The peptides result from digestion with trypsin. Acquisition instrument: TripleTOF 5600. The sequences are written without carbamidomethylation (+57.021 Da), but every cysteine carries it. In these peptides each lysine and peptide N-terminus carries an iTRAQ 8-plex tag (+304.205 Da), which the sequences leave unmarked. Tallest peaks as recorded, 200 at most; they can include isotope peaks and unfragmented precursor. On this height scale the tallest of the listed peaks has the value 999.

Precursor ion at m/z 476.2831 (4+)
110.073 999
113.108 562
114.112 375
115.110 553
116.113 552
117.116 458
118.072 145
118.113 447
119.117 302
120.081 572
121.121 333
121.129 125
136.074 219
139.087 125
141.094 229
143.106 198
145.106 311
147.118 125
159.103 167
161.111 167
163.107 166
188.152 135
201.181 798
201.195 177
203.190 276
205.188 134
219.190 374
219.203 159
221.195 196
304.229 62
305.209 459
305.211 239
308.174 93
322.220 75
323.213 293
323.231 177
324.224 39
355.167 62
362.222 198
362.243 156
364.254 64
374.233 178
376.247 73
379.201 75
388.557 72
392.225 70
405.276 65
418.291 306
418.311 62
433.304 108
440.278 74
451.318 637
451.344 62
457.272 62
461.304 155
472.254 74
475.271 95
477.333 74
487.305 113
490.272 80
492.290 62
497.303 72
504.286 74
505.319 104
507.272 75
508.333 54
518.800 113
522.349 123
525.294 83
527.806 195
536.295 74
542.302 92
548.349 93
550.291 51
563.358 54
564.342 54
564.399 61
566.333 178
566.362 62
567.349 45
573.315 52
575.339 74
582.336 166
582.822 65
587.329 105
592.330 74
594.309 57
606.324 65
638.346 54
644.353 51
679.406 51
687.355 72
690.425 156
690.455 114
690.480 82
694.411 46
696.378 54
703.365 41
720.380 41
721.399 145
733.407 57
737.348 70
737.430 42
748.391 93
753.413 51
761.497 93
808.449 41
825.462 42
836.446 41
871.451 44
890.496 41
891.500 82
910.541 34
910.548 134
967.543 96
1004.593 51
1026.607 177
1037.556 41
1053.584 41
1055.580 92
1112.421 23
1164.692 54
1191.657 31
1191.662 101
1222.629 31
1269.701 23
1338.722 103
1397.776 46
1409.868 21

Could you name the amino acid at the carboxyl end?
K, that is, lysine.

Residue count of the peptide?
Its length is 13 residues.

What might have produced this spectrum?
1. LSSEIGIHAPAAK | 99%

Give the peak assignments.
- 110.073: imm H
- 113.108: reporter ion
- 114.112: reporter ion
- 115.110: reporter ion
- 116.113: reporter ion
- 117.116: reporter ion
- 118.113: reporter ion
- 119.117: reporter ion
- 121.121: reporter ion
- 305.211: intact tag
- 418.291: b(1)
- 433.304: y(1)-H2O
- 451.318: y(1)
- 505.319: b(2)
- 522.349: y(2)
- 690.455: y(4)
- 721.399: b(4)
- 761.497: y(5)
- 891.500: b(6)
- 1004.593: b(7)
- 1164.692: y(9)-NH3
- 1397.776: y(11)

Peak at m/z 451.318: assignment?
m/z 451.318 represents y(1), namely the last residue (K), charge 1+.

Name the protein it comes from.
Bet v I/Major latex protein domain-containing protein (Ahy_B08g090264, A0A444XZW0), residues 7 to 19.